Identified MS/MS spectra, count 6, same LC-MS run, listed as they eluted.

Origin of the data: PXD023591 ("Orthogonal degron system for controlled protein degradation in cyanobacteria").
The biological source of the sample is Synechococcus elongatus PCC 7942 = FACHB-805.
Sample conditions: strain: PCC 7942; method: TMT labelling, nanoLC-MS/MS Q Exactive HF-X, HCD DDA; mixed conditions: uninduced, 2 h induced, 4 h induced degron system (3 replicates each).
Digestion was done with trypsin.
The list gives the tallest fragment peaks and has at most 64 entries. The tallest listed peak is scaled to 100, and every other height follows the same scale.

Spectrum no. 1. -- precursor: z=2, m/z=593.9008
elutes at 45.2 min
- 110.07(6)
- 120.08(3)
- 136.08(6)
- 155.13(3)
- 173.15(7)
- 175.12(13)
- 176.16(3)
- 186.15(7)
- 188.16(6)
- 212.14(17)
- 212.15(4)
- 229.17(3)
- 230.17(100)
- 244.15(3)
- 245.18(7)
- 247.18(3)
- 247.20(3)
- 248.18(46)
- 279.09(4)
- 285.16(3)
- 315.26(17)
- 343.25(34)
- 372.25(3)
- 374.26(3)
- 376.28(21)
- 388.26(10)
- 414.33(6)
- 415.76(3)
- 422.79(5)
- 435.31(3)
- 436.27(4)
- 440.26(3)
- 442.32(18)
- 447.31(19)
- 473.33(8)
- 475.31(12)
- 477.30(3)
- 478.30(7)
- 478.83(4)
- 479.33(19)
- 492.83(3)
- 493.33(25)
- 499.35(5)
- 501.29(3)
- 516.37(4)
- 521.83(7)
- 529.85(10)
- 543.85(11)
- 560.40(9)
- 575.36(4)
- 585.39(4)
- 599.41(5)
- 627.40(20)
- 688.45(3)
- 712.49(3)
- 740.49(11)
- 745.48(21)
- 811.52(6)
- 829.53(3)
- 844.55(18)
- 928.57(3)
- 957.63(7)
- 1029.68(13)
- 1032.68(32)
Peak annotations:
  376.28 y1 +K(tmt)
  447.31 y2 +A
  560.40 y3 +I
  688.45 y4 +Q
  745.48 y5 +G
  844.55 y6 +V
  343.25 b1 +(tmt)-L
  442.32 b2 +V
  499.35 b3 +G
  627.40 b4 +Q
  740.49 b5 +I
  811.52 b6 +A
  315.26 a1
  414.33 a2
  599.41 a4
  712.49 a5
  585.39 prec-NH3++
  285.16 VGQ internal
  230.17 intact tag
Proposed sequence: (tmt)-LVGQIAK(tmt)
Confidence: secure
Other contenders: none found

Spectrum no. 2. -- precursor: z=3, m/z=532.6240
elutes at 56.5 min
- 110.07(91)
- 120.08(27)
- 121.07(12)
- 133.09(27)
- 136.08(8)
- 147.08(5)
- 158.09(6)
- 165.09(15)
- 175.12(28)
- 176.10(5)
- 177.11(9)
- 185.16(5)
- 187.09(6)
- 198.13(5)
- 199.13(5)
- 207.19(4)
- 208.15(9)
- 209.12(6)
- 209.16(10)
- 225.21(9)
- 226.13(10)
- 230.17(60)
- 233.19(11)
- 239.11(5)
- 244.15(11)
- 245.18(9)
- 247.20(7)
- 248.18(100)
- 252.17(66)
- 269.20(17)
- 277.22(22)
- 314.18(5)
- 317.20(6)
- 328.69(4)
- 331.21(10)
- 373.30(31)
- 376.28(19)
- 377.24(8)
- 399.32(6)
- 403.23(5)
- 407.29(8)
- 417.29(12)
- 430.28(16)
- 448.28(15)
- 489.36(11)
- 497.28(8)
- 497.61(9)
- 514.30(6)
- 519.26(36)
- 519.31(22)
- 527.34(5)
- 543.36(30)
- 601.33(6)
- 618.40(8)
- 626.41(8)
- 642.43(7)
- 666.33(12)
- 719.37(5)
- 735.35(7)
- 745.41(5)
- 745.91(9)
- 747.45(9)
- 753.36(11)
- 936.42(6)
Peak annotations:
  175.12 y1 +R
  331.21 y3 +GV
  430.28 y4 +V
  543.36 y5 +L
  642.43 y6 +V
  317.20 b1 +(tmt)-S
  519.26 b3 +SD
  666.33 b4 +F
  753.36 b5 +S
  158.09 y1-NH3
  314.18 y3-NH3
  735.35 b5-H2O
  936.42 b7-H2O
  120.08 immonium F
  230.17 intact tag
Proposed sequence: (tmt)-SSDFSNSVLVGVR
Confidence: secure
Other contenders: none found

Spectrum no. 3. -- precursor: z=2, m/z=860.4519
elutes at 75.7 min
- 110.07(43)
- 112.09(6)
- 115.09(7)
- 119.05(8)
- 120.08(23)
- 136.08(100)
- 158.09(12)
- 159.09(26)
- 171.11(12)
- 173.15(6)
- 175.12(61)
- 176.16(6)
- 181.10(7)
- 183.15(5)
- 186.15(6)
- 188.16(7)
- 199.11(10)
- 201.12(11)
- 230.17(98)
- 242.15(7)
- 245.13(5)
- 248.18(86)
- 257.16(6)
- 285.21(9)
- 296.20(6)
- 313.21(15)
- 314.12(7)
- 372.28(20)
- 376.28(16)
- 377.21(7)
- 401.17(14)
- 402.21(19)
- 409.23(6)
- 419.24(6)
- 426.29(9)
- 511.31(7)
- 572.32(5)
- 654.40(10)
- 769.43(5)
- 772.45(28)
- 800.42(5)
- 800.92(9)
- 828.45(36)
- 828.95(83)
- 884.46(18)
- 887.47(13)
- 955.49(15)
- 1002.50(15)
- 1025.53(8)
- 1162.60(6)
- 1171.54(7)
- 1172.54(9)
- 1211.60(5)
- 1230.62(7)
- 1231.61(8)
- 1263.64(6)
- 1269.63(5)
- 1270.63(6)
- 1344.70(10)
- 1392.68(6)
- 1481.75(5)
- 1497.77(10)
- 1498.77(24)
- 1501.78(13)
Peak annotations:
  175.12 y1 +R
  772.45 y6
  887.47 y7 +D
  1002.50 y8 +D
  1230.62 y10 +LD
  377.21 b1 +(tmt)-M(ox)
  158.09 y1-NH3
  257.16 y2-NH3
  426.29 b2-CH4SO
  654.40 b4-CH4SO
  769.43 b5-CH4SO
  884.46 b6-CH4SO
  955.49 b7-CH4SO
  1269.63 b9-CH4SO
  828.45 prec-CH4SO++
  112.09 immonium R-NH3
  159.09 immonium W
  230.17 intact tag
  1231.61 y10 isotope
  1270.63 b9-CH4SO isotope
Proposed sequence: (tmt)-M(ox)ILDDDAWQIVR
Confidence: secure
Other contenders: none found

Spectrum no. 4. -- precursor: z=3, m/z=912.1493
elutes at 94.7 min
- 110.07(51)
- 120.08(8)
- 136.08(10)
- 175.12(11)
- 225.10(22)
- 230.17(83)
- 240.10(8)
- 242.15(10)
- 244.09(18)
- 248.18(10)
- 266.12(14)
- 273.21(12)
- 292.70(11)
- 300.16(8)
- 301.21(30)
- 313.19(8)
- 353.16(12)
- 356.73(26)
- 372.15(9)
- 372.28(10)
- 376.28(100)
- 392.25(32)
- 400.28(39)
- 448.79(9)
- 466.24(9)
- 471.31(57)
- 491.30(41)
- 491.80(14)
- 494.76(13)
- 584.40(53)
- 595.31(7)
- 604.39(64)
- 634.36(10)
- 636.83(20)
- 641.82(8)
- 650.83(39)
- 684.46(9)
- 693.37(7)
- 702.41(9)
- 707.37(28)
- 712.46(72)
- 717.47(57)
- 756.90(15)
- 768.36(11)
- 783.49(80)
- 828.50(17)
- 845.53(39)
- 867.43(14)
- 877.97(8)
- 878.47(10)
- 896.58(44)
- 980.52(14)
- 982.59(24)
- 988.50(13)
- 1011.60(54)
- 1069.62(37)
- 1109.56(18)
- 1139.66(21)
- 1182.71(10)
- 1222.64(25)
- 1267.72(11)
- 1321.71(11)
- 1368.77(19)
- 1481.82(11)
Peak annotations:
  175.12 y1 +R
  768.36 y6
  867.43 y7 +V
  980.52 y8 +L
  1109.56 y9 +E
  1222.64 y10 +L
  1321.71 y11 +V
  988.50 b6
  494.76 b6++
  650.83 b9++ +PSQ
  707.37 b10++ +L
  756.90 b11++ +V
  877.97 b13++ +LE
  641.82 b9-H2O++
  136.08 immonium Y
  230.17 intact tag
  878.47 b13++ isotope
Proposed sequence: (tmt)-SREAWEPSQLVLELVQQYSSR
Confidence: probable
Other contenders: none found
Probably mixed in: (tmt)-AVALQALDQQVDALSHQILDK(tmt) [z=3] - y1 376.28, b2 400.28, b3 471.31, y2 491.30, b4 584.40, y3 604.39, b5 712.46, y4 717.47, b6 783.49, y5 845.53, b7 896.58, y6 982.59, b8 1011.60, y7 1069.62, b9 1139.66, y8 1182.71, b10 1267.72, y10 1368.77, b12 1481.82

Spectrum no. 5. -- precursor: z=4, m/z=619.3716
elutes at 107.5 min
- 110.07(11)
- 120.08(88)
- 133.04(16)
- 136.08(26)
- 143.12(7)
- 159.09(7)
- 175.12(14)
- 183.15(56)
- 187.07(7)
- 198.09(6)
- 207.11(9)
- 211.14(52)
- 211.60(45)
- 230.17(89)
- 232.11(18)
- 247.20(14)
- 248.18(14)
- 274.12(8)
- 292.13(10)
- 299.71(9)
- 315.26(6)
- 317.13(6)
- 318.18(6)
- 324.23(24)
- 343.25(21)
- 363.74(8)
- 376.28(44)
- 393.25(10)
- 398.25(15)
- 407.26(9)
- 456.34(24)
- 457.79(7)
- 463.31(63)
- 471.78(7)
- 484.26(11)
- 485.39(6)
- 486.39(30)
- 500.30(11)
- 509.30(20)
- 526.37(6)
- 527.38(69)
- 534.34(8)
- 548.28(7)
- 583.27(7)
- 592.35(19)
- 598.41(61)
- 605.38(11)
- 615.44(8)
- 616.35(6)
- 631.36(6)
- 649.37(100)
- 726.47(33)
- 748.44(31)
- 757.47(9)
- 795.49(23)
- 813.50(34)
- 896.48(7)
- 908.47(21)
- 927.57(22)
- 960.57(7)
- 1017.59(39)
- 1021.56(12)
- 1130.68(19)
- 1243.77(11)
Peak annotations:
  376.28 y1 +K(tmt)
  463.31 y2 +S
  592.35 y3 +E
  649.37 y4 +G
  748.44 y5 +V
  908.47 y6 +C(cam)
  1021.56 y7 +L
  616.35 y9++ +PI
  343.25 b1 +(tmt)-L
  456.34 b2 +L
  527.38 b3 +A
  598.41 b4 +A
  726.47 b5 +Q
  813.50 b6 +S
  960.57 b7 +F
  1017.59 b8 +G
  1130.68 b9 +L
  1243.77 b10 +L
  631.36 y4-H2O
  795.49 b6-H2O
  315.26 a1
  183.15 LP-CO internal
  187.07 GE internal
  211.14 LP internal
  274.12 LC(cam) internal
  292.13 SFG internal
  317.13 C(cam)VG internal
  318.18 FGL internal
  324.23 LLP internal
  484.26 PILC(cam) internal
  120.08 immonium F
  133.04 immonium C(cam)
  230.17 intact tag
Proposed sequence: (tmt)-LLAAQSFGLLPILC(cam)VGESK(tmt)
Confidence: secure
Other contenders: none found

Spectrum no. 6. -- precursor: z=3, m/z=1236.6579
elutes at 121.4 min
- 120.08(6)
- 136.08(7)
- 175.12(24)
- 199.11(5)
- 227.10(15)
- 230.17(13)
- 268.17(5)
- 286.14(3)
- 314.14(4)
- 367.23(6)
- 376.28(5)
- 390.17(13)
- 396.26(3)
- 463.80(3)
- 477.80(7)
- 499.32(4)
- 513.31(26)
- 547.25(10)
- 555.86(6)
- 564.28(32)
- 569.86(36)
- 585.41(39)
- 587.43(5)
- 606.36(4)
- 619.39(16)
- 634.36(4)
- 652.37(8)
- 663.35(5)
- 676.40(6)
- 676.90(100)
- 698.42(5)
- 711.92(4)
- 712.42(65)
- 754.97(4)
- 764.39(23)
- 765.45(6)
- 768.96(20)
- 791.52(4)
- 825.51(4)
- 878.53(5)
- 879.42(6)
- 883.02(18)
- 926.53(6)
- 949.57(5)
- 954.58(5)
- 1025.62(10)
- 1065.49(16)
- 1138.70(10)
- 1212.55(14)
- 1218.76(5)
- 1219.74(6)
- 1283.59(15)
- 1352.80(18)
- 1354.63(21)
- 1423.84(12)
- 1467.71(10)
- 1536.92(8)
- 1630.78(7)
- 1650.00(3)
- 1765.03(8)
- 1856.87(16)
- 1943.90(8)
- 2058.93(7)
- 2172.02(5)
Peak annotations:
  175.12 y1 +R
  564.28 y4 +PYE
  663.35 y5 +V
  764.39 y6 +T
  879.42 y7 +D
  1065.49 y9 +GE
  1212.55 y10 +F
  1283.59 y11 +A
  1354.63 y12 +A
  1467.71 y13 +I
  1630.78 y14 +Y
  1856.87 y16 +PE
  1943.90 y17 +S
  2058.93 y18 +D
  2172.02 y19 +L
  587.43 b1 +(tmt)-K(tmt)
  791.52 b3 +GF
  396.26 b3++
  954.58 b4 +Y
  477.80 b4++
  1025.62 b5 +A
  513.31 b5++
  1138.70 b6 +L
  569.86 b6++
  619.39 b7++ +V
  1352.80 b8 +D
  676.90 b8++
  1423.84 b9 +A
  712.42 b9++
  1536.92 b10 +I
  768.96 b10++
  1650.00 b11 +L
  825.51 b11++
  1765.03 b12 +D
  883.02 b12++
  926.53 b13++ +S
  547.25 y4-NH3
  199.11 PE-CO internal
  227.10 PE internal
  286.14 VDA internal
  314.14 SPE internal
  390.17 PEY internal
  120.08 immonium F
  136.08 immonium Y
  230.17 intact tag
Proposed sequence: (tmt)-K(tmt)GFYALVDAILDSPEYIAAFGEDTVPYER
Confidence: probable
Other contenders: none found